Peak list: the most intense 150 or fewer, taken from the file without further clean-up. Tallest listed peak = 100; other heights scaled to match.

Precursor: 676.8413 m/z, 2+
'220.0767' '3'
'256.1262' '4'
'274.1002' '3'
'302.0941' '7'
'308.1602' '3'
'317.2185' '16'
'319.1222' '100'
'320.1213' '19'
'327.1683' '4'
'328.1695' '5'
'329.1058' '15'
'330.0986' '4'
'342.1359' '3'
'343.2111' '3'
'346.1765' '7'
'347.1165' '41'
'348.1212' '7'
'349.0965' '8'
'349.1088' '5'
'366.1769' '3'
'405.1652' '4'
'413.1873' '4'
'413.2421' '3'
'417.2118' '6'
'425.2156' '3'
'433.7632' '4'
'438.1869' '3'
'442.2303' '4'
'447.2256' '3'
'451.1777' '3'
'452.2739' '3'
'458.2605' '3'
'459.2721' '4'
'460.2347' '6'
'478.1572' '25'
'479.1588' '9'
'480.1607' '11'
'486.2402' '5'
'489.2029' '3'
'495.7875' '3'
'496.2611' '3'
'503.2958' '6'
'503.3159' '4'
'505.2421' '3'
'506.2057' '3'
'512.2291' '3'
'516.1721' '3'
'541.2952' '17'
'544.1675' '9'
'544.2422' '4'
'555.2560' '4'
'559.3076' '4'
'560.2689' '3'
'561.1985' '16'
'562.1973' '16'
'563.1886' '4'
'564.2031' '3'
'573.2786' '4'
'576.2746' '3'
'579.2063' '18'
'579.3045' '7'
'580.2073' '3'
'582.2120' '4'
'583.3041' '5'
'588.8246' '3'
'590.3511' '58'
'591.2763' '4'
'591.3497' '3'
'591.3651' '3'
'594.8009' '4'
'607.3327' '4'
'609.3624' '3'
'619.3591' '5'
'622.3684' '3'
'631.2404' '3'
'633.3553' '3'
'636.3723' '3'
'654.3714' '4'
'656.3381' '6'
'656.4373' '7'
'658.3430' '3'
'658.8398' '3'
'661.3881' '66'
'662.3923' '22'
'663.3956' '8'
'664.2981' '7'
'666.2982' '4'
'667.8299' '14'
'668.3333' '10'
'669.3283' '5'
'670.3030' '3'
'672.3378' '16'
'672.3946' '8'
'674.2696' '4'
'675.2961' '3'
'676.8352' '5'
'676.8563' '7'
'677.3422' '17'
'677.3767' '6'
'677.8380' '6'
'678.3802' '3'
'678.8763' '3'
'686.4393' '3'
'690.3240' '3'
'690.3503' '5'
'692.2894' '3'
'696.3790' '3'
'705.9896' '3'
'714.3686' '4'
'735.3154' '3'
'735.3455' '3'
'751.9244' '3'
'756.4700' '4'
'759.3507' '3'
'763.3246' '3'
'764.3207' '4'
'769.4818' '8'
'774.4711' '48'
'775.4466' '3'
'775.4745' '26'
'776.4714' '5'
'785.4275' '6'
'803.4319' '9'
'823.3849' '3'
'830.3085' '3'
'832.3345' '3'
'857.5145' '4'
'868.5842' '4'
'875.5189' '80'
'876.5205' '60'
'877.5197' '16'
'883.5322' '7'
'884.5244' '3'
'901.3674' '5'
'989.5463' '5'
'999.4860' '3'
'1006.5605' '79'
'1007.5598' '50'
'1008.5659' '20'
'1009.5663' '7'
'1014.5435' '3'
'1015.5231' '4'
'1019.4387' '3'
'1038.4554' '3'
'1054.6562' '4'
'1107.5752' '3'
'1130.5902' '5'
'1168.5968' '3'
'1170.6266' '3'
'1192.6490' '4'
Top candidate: C[+71.0371]WM[+15.9949]ALASSVIGK, probability 0.35
Assignments: y7 (661.3881); y6 (590.3511); y8 (774.4711); y8 iso1 (775.4745); y7 iso1 (662.3923); b4 (579.2063); y3 (317.2185); b4-H2O (561.1985); precursor-H2O++ (667.8299); precursor-H2O++ iso1 (668.3333); y7 iso2 (663.3956); a5 (664.2981); precursor++ (676.8352); y8 iso2 (776.4714); y5 (503.3159); b4 iso1 (580.2073); y6 iso1 (591.3497); b6 (763.3246); b5 (692.2894)

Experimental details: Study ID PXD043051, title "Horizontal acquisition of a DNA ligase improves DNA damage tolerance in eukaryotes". Sample species: Adineta vaga. The sample: material: whole animal soluble protein extract. enzyme=trypsin. Acquired on timsTOF Pro.